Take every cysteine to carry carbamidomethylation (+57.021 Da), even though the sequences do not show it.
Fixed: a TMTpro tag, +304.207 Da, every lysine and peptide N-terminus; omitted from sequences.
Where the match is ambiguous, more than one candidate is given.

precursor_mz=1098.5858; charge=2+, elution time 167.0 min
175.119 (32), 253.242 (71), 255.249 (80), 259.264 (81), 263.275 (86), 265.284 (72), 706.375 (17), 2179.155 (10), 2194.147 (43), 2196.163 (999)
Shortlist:
  QMQLENVSVALEFLDR 60%
Measured neutral mass: 2195.157 Da
Matched peaks:
2196.16,precursor
175.12,y1

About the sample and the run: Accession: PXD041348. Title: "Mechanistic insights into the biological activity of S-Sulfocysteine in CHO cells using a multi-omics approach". Species: Cricetulus griseus. Experimental condition: run type: fraction series; strain: CHO-K1 GS; material: cells; extract: tryptic peptides, high pH reversed-phase fraction; fraction: fraction 3. Cleaved with trypsin. Note that the instrument was timsTOF Pro.